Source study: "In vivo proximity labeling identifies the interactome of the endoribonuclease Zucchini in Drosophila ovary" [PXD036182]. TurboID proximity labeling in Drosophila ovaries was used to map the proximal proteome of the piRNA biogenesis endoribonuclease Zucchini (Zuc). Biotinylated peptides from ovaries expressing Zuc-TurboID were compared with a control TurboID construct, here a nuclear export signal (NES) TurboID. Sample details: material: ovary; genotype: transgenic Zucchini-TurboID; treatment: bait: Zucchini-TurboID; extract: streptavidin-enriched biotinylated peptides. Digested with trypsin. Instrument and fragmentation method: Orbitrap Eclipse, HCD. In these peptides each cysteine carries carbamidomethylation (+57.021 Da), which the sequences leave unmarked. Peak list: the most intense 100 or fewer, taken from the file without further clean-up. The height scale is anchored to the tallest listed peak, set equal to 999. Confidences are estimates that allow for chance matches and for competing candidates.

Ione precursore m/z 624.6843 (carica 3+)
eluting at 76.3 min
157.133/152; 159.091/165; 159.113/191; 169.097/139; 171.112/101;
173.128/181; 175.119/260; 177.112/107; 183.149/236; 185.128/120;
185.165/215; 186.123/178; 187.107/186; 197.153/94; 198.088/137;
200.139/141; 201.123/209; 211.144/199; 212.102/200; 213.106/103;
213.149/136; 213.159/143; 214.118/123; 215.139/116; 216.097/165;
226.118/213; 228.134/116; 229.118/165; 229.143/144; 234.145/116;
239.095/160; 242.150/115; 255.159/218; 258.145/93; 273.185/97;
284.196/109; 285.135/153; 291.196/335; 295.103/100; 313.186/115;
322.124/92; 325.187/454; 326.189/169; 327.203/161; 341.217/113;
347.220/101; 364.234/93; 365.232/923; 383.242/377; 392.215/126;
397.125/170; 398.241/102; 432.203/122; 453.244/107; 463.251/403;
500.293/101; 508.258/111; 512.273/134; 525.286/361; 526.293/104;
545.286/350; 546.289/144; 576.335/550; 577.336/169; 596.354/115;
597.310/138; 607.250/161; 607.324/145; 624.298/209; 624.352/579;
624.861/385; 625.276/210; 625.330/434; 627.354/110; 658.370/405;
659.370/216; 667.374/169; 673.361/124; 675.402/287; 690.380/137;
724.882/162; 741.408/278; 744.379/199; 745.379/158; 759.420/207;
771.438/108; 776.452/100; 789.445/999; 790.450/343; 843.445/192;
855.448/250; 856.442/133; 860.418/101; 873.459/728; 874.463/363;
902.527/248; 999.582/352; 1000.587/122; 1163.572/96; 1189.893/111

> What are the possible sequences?
HFFLLTNPLNVLASASK [99%]

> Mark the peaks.
y2 at 234.145; int VLA at 284.196; b2 at 285.135; int NPL at 325.187; int NPL M+1 at 326.189; int LNV at 327.203; y4 at 392.215; int NVLA at 398.241; b3 at 432.203; y5 at 463.251; y10²⁺ at 500.293; b4 at 545.286; b4 M+1 at 546.289; y6 at 576.335; y6 M+1 at 577.336; b5 at 658.370; b5 M+1 at 659.370; y7 at 675.402; b6-H2O at 741.408; b6 at 759.420; y8-H2O at 771.438; y8 at 789.445; y8 M+1 at 790.450; b7-H2O at 855.448; b7 at 873.459; b7 M+1 at 874.463; y9 at 902.527; y10 at 999.582; y10 M+1 at 1000.587

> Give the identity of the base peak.
That peak, m/z 789.445, is y8: the last 8 residues (NVLASASK), charge 1+.

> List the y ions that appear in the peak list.
y2, y4, y5, y6, y7, y8, y9 and y10.